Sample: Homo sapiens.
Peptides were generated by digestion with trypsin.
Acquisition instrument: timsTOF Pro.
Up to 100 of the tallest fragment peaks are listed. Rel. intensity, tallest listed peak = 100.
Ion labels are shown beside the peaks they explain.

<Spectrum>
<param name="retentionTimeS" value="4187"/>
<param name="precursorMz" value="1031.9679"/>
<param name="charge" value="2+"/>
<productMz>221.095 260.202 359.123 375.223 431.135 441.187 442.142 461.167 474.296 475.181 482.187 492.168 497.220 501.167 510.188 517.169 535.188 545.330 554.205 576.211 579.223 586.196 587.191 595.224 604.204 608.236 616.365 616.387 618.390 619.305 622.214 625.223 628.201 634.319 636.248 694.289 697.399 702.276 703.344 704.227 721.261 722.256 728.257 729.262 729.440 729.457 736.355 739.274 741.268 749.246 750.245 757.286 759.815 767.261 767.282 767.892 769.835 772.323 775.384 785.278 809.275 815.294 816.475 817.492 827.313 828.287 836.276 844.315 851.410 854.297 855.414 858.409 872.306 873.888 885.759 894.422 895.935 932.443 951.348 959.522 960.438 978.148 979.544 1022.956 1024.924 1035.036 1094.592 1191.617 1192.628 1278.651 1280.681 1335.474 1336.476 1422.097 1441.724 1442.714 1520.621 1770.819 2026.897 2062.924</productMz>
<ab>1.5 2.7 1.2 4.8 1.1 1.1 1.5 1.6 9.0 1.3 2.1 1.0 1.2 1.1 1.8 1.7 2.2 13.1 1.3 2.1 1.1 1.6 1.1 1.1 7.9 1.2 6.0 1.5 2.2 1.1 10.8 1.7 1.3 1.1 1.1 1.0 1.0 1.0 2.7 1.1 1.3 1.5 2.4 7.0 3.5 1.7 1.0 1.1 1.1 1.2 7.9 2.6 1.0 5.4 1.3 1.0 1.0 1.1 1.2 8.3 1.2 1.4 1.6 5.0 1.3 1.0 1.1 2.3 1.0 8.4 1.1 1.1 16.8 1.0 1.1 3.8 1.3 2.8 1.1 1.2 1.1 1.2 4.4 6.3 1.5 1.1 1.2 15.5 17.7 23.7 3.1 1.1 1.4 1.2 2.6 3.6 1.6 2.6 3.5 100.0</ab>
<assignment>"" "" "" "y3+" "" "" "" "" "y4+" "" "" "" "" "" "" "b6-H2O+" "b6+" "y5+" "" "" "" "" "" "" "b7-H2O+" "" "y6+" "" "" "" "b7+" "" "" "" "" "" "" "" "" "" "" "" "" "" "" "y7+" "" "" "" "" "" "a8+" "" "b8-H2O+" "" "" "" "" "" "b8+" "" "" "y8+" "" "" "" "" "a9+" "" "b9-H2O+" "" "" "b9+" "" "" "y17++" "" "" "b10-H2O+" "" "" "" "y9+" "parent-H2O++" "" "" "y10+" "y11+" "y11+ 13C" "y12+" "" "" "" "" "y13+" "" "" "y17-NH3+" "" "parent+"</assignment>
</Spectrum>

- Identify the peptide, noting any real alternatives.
  GSMSDGSYSPDYSLAAVDLK
Chance of being right: 0.99

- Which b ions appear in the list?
  b6, b7, b8 and b9.

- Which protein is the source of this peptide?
  Dual specificity calcium/calmodulin-dependent 3',5'-cyclic nucleotide phosphodiesterase 1A (PDE1A, P54750), residues 479 to 498.